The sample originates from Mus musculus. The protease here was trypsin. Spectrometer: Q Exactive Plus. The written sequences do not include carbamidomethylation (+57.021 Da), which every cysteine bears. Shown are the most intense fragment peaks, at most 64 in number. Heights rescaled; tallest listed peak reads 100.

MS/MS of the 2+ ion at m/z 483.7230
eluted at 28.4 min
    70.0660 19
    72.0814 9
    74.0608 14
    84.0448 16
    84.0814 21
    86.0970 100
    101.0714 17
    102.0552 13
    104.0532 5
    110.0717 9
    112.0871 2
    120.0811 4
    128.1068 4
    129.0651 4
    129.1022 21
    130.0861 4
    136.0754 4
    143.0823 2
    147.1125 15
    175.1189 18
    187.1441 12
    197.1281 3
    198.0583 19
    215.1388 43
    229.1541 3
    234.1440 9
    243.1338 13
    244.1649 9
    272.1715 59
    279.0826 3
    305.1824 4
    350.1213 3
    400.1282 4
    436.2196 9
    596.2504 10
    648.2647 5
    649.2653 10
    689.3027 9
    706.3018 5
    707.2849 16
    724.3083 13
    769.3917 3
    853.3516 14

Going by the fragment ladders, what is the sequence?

Precursor m/z = 483.7230, charge = 2+, neutral mass = 965.431 Da.

y-ion ladder, read starting at the C-terminus, from H2O plus a proton (19.018):
y1 147.1125: +128.0947 = K
y2 234.1440: +87.0315 = S
y3 305.1824: +71.0384 = A
y4 436.2196: +131.0372 = M
y5 596.2504: +160.0308 = C(+57.02)
y6 724.3083: +128.0579 = Q
y7 853.3516: +129.0433 = E
The last y ion falls 113.09 short of MH+, which corresponds to L/I

The peptide LEQCMASK is the match, with a theoretical mass of 965.431 Da. These steps cannot tell L from I.

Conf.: 99%
Peak identities:
  84.0448 Imm-E-H2O
  84.0814 Imm-K-NH3
  86.0970 Imm-L/I
  101.0714 Imm-Q
  102.0552 Imm-E
  104.0532 Imm-M
  129.1022 y1-H2O
  130.0861 y1-NH3
  147.1125 y1
  215.1388 a2
  234.1440 y2
  243.1338 b2
  305.1824 y3
  436.2196 y4
  596.2504 y5
  706.3018 y6-H2O
  707.2849 y6-NH3
  724.3083 y6
  853.3516 y7